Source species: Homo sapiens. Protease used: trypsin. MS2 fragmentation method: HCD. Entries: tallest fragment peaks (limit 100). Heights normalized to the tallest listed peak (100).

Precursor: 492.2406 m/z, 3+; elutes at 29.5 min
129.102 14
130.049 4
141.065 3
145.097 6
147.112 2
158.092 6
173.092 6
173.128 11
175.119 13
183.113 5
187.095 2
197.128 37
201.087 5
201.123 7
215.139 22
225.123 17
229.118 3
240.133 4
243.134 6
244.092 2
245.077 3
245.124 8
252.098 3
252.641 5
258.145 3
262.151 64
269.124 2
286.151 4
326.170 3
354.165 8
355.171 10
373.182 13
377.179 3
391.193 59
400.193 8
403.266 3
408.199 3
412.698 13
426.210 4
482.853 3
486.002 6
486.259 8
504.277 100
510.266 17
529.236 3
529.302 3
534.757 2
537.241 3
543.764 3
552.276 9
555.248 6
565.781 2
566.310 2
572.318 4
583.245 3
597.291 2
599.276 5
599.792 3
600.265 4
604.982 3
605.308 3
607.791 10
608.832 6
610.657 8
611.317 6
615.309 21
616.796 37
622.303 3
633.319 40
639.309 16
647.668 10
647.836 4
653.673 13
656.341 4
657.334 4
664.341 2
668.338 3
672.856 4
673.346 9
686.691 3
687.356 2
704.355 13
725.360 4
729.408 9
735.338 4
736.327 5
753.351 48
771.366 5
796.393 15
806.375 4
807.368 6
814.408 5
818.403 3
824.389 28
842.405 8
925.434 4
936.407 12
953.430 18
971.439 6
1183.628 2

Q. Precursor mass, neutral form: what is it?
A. 1473.700 Da, which is the difference m/z − 1.00728 multiplied by 3.

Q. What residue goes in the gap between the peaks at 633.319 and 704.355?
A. The match is alanine (A): gap 71.036, residue mass 71.037.

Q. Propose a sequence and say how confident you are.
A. Q[Deamidated]LERENAELESR
ID confidence: 99%
Runners-up: none close

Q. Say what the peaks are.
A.
158.09 y1-NH3
173.09 int AE-CO
175.12 y1
187.10 y3-H2O^2
201.09 int AE
215.14 a2
225.12 b2-H2O
243.13 b2
244.09 int EN
245.12 y2-NH3
252.64 y4^2
262.15 y2
286.15 int ER
354.17 b3-H2O
373.18 y3-H2O
377.18 b6-H2O^2
391.19 y3
400.19 int REN
412.70 b7-H2O^2
504.28 y4
510.27 b4-H2O
529.24 int EREN
543.76 y9-NH3^2
552.28 y9^2
607.79 y10-H2O^2
615.31 y5-H2O
616.80 y10^2
633.32 y5
639.31 b5-H2O
673.35 y11^2
704.36 y6
753.35 b6-H2O
771.37 b6
814.41 a7
818.40 y7
824.39 b7-H2O
842.41 b7
953.43 b8-H2O
971.44 b8

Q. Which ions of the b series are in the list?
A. b2, b6, b7 and b8.